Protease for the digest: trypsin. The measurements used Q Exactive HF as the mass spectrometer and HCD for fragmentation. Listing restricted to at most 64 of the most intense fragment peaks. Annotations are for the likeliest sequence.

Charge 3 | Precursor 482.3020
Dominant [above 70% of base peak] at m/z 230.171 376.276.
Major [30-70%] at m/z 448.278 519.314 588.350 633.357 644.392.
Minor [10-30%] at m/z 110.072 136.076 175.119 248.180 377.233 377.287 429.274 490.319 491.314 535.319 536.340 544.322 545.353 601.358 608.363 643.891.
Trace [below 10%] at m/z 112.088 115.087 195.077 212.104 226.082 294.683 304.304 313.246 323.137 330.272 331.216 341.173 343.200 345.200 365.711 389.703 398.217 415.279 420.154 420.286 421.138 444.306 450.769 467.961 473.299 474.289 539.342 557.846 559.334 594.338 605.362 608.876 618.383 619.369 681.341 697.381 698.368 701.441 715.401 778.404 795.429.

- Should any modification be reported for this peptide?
  Yes. Modification list: a TMT 6/10/11-plex tag on the N-terminus and a TMT 6/10/11-plex tag on K9.

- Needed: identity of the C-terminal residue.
  K = lysine.

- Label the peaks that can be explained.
  - 376.276: y1
- 588.350: y3
- 294.683: y3++
- 450.769: y6++
- 557.846: y8++
- 331.216: b1
- 444.306: b2
- 545.353: b3
- 701.441: b5
- 429.274: b6++
- 535.319: b8++
- 473.299: y2-H2O
- 112.088: R-NH3 immonium
- 230.171: cleaved tag

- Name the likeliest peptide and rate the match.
  (+229.16)-TITVGRPDK(+229.16), 0.95

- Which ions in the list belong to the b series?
  b1, b2, b3, b5, b6 and b8.

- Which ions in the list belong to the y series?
  y1, y3, y6 and y8.